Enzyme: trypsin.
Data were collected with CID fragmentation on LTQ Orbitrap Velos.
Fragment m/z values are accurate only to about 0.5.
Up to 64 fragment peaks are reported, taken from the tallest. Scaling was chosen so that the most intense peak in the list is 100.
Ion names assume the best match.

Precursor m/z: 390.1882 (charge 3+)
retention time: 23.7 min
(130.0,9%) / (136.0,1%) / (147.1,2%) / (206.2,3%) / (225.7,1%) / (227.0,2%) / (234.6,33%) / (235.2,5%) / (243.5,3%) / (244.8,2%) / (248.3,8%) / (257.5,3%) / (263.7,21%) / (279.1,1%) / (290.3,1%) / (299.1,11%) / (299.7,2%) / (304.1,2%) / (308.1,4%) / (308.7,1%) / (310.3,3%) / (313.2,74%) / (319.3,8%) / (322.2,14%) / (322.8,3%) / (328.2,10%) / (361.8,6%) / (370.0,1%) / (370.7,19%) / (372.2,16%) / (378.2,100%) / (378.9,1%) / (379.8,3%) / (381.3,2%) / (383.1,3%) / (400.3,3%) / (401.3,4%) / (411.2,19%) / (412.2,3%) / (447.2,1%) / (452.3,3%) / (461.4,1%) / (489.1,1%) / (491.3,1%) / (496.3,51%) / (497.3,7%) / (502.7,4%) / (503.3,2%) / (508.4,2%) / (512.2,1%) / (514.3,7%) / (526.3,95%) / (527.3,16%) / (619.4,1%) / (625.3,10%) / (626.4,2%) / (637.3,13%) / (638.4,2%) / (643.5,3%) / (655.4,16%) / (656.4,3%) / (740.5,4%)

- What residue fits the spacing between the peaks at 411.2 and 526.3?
  A difference of 115.1 is observed; it matches aspartate (D), residue mass 115.0.

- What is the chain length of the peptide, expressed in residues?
  9 residues in total.

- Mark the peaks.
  {"206.2": "y3(2+)", "248.3": "y2", "263.7": "y4(2+)", "313.2": "b5-H2O(2+)", "322.2": "b5(2+)", "328.2": "y5(2+)", "370.7": "b6-H2O(2+)", "379.8": "b6(2+)", "383.1": "b3-H2O", "401.3": "b3", "411.2": "y3", "412.2": "y3 iso1", "496.3": "b4-H2O", "514.3": "b4", "526.3": "y4", "527.3": "y4 iso1", "625.3": "b5-H2O", "626.4": "b5-H2O iso1", "637.3": "y5-H2O", "638.4": "y5-H2O iso1", "643.5": "b5", "655.4": "y5", "656.4": "y5 iso1", "740.5": "b6-H2O"}

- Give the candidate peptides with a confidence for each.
  #1 ERDIEDYTK (confidence 99%)

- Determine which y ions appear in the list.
  y2, y3, y4 and y5.

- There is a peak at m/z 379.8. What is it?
  The peak at m/z 379.8 is b6(2+): the first 6 residues (ERDIED), charge 2+.

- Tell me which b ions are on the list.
  b3, b4, b5 and b6.